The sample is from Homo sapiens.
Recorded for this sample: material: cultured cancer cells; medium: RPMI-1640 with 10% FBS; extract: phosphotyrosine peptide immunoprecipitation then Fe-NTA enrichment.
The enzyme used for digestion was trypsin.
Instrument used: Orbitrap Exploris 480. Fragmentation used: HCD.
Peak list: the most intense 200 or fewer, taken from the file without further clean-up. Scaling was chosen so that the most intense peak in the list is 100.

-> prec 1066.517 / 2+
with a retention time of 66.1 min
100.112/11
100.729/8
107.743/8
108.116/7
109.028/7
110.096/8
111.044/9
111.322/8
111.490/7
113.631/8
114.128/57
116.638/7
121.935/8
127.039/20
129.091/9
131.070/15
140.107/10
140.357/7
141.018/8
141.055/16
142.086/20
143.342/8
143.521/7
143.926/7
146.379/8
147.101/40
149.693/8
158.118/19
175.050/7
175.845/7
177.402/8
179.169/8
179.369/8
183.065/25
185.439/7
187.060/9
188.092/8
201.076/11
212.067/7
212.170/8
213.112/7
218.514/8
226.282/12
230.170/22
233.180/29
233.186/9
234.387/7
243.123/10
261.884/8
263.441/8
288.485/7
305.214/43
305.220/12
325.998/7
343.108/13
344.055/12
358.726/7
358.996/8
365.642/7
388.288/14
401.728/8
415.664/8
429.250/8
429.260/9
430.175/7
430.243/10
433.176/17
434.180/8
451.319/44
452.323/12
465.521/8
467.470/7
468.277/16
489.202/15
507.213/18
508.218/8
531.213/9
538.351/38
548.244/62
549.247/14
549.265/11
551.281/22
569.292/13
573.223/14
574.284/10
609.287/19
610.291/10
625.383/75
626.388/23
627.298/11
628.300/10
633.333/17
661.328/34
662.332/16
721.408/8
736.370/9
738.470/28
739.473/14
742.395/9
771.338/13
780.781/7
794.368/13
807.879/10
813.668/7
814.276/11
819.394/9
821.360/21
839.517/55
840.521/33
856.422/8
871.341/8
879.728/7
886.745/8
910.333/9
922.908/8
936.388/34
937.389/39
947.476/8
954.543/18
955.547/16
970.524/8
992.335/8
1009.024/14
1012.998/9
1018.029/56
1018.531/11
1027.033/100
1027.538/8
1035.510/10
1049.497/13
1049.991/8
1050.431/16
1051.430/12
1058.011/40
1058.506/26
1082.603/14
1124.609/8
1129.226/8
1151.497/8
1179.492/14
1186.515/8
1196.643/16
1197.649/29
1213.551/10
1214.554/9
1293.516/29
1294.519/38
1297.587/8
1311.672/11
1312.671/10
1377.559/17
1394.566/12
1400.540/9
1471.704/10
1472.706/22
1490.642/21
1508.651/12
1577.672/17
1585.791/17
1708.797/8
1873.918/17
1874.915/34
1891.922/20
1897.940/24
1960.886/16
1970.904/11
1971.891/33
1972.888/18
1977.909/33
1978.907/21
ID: (+304.21)-Y(+79.97)IC(+57.02)DNQDTISSK(+304.21)
Certainty: very high, 99%
Next best: nothing close
Formula: C75[13C]14H145N18[15N]4O33PS | Theoretical neutral mass: 2131.0154 Da | Intensity explained: 33% | Cleavages seen: 11 of 11 | Protein: Albumin (ALB, P02769) | Residues: 286-297 | Species: Bos taurus | Neutral mass: 2131.019 Da | Residues the ladder does not order: none
Assignments:
y3 625.38
b1 548.24
y5 839.52
y1 451.32
whole tag 305.21
prec-NH3++ 1058.01
b4 iso1 937.39
y2 538.35
b7 iso1 1294.52
b2 661.33
b4 936.39
y5 iso1 840.52
b7 1293.52
y4 738.47
prec-NH3++ iso1 1058.51
y3 iso1 626.39
b3 821.36
y6 954.54
a2 633.33
b5 1050.43
y6 iso1 955.55
b2 iso1 662.33
y8 1196.64
b1 iso1 549.25
y7 1082.60
y4 iso1 739.47
y1 iso1 452.32
b5 iso1 1051.43
b8 1394.57
y9 1311.67
y9 iso1 1312.67
y10 1471.70